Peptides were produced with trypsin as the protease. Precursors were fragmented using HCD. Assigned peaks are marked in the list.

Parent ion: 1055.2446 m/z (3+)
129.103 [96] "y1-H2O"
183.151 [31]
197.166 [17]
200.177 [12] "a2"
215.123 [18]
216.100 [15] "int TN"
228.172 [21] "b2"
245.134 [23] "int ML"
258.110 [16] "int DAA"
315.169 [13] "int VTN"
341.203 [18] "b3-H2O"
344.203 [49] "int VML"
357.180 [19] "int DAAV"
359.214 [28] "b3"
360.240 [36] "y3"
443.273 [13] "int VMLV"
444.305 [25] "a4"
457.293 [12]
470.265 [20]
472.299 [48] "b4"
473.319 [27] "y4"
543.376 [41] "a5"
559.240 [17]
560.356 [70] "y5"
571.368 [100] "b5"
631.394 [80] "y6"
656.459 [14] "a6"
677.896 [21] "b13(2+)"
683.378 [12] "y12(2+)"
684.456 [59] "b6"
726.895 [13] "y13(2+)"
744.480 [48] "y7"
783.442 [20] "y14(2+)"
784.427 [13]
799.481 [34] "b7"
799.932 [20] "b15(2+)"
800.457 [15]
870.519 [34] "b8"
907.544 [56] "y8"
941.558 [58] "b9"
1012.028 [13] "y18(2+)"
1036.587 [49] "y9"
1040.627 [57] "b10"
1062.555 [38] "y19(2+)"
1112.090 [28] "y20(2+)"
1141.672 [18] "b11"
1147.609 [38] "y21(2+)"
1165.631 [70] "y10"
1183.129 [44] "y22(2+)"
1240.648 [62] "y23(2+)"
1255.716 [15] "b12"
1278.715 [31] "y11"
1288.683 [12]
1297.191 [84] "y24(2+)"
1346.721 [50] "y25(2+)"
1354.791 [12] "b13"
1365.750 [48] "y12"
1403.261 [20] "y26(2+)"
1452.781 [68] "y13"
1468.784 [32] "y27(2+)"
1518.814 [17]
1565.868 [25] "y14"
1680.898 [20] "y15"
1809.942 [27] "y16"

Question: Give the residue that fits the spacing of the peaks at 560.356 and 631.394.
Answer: Peak-to-peak difference 71.038; matches alanine (A), residue mass 71.037.

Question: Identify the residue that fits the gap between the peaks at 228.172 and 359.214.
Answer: Here the gap is 131.042, a match for methionine (M) with its residue mass of 131.040.

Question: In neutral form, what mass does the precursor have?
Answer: By the relation M = (m/z − 1.00728) × 3, M is 3162.712 Da.

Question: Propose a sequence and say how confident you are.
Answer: KVMLVIDAAVTNVEDLSSLEEYLASLGRK
Match probability: 0.99

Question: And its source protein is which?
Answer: Neuroglobin (NGB, Q9NPG2), residues 67 to 95.

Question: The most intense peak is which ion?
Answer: The peak at m/z 571.368 is assigned to b5, which represents the first 5 residues (KVMLV), charge 1+.